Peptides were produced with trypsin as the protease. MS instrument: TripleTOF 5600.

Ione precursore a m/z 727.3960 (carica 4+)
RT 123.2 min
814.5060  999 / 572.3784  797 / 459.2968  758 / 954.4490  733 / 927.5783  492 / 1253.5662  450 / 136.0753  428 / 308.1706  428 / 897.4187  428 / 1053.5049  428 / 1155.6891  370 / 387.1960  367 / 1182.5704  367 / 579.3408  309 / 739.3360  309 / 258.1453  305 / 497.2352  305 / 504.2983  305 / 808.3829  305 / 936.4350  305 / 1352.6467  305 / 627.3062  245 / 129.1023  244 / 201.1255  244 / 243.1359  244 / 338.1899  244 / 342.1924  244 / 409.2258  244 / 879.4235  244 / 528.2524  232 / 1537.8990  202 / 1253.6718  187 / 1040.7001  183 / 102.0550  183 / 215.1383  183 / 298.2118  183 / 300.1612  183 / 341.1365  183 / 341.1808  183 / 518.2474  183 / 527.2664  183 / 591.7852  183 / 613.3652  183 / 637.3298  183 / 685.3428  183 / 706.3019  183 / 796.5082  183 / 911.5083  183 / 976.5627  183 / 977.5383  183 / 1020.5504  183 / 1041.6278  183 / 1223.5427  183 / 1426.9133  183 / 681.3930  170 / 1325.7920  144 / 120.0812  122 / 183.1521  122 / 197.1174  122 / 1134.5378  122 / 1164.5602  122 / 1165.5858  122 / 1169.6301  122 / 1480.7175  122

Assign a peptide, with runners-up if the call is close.
AHVTLGC(cam)SAGVEAVQTGLDLLEILALQK, probability 0.98

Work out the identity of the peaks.
- 459.2968: y(4)
- 572.3784: y(5)
- 814.5060: y(7)
- 927.5783: y(8)
- 1155.6891: y(10)
- 1325.7920: y(12)
- 308.1706: b(3)
- 409.2258: b(4)
- 897.4187: b(9)
- 954.4490: b(10)
- 1053.5049: b(11)
- 527.2664: b(11)(2+)
- 1182.5704: b(12)
- 591.7852: b(12)(2+)
- 627.3062: b(13)(2+)
- 1352.6467: b(14)
- 1480.7175: b(15)
- 129.1023: y(1)-H2O
- 258.1453: y(2)-NH3
- 796.5082: y(7)-H2O
- 1537.8990: y(14)-NH3
- 504.2983: b(5)-H2O
- 808.3829: b(8)-H2O
- 879.4235: b(9)-H2O
- 936.4350: b(10)-H2O
- 518.2474: b(11)-H2O(2+)
- 1164.5602: b(12)-H2O
- 201.1255: internal VT
- 215.1383: internal TL
- 243.1359: internal LE
- 298.2118: internal ILA
- 102.0550: E immonium

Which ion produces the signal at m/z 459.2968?
The peak at m/z 459.2968 comes from y(4), that is, the last 4 residues (ALQK), charge 1+.

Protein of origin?
Uncharacterized protein LOC109057191 isoform X1 (LOC109057191, A0A9Q9ZWK9), residues 429 to 456 (other genes whose proteins hold it: 8).

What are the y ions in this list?
y4, y5, y7, y8, y10 and y12.

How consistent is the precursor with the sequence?
The deviation from the calculated m/z of 727.3968 is -1.2 ppm.